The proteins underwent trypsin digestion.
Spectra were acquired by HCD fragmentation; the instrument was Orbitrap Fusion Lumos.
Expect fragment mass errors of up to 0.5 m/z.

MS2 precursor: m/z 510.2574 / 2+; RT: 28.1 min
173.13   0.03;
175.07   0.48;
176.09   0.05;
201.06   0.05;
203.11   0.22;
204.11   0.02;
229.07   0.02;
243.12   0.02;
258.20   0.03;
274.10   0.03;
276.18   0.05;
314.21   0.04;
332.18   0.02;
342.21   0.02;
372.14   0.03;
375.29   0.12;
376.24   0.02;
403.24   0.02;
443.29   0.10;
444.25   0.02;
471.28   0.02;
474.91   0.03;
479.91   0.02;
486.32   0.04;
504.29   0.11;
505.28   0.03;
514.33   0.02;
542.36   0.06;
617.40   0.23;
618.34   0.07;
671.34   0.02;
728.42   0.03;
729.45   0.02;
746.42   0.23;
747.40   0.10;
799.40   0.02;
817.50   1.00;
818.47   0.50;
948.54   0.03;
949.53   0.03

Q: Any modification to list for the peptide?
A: None to report.

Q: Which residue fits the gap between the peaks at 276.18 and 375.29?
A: gap=99.11; residue=valine (V); residue mass=99.07

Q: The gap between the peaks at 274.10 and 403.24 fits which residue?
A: Gap of 129.14 observed, consistent with residue mass 129.04 for glutamate (E).

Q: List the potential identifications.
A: AMAEIEVEK
Posterior probability: 99%

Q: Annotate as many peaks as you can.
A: 817.50 -> y7, 818.47 -> y7 M+1, 175.07 -> a2, 746.42 -> y6, 617.40 -> y5, 203.11 -> b2, 375.29 -> y3, 504.29 -> y4, 747.40 -> y6 M+1, 618.34 -> y5 M+1, 276.18 -> y2, 486.32 -> y4-H2O, 948.54 -> y8, 474.91 -> y8++, 505.28 -> y4 M+1, 274.10 -> b3, 258.20 -> y2-H2O, 728.42 -> y6-H2O, 376.24 -> y3 M+1, 403.24 -> b4

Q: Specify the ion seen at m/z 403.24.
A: m/z 403.24 corresponds to b4, i.e. the first 4 residues (AMAE), charge 1+.

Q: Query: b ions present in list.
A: b2, b3 and b4.

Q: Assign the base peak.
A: m/z 817.50 represents y7, namely the last 7 residues (AEIEVEK), charge 1+.